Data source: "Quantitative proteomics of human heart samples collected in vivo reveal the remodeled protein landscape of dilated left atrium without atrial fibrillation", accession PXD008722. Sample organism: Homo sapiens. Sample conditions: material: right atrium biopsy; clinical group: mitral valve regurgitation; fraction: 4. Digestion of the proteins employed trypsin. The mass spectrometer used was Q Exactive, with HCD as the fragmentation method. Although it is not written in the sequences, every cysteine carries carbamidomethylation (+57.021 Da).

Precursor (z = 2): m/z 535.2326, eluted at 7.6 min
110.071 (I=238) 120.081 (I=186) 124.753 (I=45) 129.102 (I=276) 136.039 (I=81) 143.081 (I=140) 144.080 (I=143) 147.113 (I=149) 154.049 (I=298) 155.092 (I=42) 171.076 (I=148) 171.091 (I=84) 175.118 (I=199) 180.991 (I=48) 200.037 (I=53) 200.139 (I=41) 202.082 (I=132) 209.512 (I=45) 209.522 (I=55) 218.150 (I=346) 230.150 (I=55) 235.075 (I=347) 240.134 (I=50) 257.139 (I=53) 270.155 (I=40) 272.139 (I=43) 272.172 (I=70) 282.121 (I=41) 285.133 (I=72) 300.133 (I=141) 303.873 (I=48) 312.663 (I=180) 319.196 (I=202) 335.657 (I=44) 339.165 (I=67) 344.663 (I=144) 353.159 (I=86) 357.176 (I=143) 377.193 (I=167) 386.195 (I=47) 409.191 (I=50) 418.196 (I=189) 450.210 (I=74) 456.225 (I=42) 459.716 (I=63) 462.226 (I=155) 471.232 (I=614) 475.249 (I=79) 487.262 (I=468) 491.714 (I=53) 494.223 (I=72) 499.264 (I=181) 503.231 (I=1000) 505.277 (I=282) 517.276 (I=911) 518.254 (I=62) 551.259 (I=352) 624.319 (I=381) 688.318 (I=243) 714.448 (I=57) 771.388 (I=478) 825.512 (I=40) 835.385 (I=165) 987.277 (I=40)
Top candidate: SM[Oxidation]FHTQM[Oxidation]R - very high
Molecular formula: C43H68N14O14S2
Theoretical neutral mass: 1068.4481 Da
Mass error: +2.4 ppm
Bond coverage: 6 of 7
Protein match: Histone-lysine N-methyltransferase SMYD1 (SMYD1, Q8NB12)
Position in protein: 226-233
Taxon: Homo sapiens
Measured neutral mass: 1068.451 Da
Residues whose order the peaks leave open: Q6-M7
Identified fragments: y1 175.118, y3 450.210, y4 551.259, y5 688.318, y5^2+ 344.663, y6 835.385, y6^2+ 418.196, y7^2+ 491.714, b2 235.075, y4-CH4SO 487.262, y5-CH4SO 624.319, y5-CH4SO^2+ 312.663, y5-H2O^2+ 335.657, y6-CH4SO 771.388, y6-CH4SO^2+ 386.195, y6-H2O^2+ 409.191, y7-CH4SO^2+ 459.716, b2-CH4SO 171.076, precursor-CH4SO^2+ 503.231, imm. H 110.071, imm. F 120.081